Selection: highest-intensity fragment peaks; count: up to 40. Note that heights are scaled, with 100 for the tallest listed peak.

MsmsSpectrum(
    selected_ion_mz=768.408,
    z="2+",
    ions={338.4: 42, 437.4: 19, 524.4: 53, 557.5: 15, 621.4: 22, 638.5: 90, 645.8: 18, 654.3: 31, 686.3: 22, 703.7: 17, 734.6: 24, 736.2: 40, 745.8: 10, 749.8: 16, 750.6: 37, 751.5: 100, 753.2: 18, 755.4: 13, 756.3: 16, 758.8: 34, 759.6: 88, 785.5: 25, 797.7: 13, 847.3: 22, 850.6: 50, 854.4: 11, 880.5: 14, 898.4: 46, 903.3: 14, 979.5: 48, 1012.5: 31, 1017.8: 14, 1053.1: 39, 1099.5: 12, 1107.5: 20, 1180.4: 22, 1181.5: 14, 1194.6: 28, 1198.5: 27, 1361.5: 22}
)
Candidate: IDLSQEVLNSVYR
Est. probability: 99%
Next best: none found
Mods: none
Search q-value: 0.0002
Precursor neutral mass: 1534.801 Da
Stretches of unproven order: I1-D2
Labelled peaks:
338.4	y2
437.4	y3
524.4	y4
638.5	y5
751.5	y6
850.6	y7
979.5	y8
1107.5	y9
1194.6	y10
654.3	y11 2+
557.5	b5
686.3	b6
785.5	b7
898.4	b8
1012.5	b9
1099.5	b10
1198.5	b11
1361.5	b12
621.4	y5-NH3
880.5	b8-H2O
759.6	parent-H2O 2+

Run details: Species in the dataset: Bathymodiolus thermophilus and Bathymodiolus azoricus. Experimental condition: material: gill tissue. The peptides result from digestion with trypsin. MS2 resolution: low (0.5 m/z tolerance).